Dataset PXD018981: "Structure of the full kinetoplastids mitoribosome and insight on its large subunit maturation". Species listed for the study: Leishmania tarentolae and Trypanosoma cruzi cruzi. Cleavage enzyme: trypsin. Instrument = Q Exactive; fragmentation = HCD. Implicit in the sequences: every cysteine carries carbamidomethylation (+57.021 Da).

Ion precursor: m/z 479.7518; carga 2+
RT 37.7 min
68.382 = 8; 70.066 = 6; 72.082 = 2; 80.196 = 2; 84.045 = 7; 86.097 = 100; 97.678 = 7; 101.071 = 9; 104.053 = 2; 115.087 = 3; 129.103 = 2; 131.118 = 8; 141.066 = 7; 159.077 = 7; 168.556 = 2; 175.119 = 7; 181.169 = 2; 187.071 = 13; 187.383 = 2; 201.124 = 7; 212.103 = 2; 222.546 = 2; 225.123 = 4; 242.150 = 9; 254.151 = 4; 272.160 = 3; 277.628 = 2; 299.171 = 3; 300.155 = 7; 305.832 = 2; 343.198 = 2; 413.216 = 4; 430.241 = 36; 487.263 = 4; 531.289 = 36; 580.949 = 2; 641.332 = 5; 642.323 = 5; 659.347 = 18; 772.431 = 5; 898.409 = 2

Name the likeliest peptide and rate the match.
ADLQTPSAR
Estimated confidence: 99%

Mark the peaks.
70.066: Imm-P
84.045: Imm-Q-NH3
86.097: Imm-L/I
101.071: Imm-Q
159.077: a2
175.119: y1
187.071: b2
242.150: LQ internal
272.160: a3
300.155: b3
343.198: LQT internal
413.216: y4-NH3
430.241: y4
531.289: y5
641.332: y6-H2O
642.323: y6-NH3
659.347: y6
772.431: y7